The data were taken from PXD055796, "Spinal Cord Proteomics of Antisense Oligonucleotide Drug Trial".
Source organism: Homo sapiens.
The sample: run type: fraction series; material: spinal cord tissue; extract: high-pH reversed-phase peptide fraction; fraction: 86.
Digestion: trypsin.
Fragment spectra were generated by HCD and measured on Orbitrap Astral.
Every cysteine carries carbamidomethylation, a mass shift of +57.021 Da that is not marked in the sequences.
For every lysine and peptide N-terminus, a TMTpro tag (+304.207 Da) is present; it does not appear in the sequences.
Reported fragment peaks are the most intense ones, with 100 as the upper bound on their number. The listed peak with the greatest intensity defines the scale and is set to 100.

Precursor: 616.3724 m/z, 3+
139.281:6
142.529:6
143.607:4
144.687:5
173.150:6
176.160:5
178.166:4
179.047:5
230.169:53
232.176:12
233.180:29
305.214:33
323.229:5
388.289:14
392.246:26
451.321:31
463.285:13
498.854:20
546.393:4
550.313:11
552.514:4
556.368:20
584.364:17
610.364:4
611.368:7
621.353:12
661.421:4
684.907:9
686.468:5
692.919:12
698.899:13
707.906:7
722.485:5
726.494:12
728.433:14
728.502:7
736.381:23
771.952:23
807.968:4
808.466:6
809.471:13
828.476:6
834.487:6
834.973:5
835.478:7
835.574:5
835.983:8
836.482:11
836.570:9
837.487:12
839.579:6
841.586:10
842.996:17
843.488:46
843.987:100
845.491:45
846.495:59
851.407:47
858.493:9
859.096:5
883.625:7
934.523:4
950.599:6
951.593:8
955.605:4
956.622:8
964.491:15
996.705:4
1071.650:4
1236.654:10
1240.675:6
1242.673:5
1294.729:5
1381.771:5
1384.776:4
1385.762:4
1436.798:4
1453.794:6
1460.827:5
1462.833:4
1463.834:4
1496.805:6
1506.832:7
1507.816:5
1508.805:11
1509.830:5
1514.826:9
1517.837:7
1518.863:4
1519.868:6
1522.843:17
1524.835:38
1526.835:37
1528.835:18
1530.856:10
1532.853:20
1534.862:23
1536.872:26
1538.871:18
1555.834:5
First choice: SASADDIKK
Posterior probability: 0.99
Next best: none found
Modifications: only the fixed ones | Monoisotopic mass: 1846.0982 Da | Precursor mass error: -1.5 ppm | Bonds covered: 8 of 8 | Protein's organism: Homo sapiens | Residues the ladder does not order: none
Peak identities:
b6: 851.407
cleaved tag: 305.214
y1: 451.321
b1: 392.246
b5: 736.381
y4 2+: 556.368
y3 2+: 498.854
b7: 964.491
y8 2+: 728.433
b8 2+: 698.899
b2: 463.285
y7 2+: 692.919
b4: 621.353
b3: 550.313
y2: 883.625
internal DIK: 661.421
prec-H2O 3+: 610.364
y3: 996.705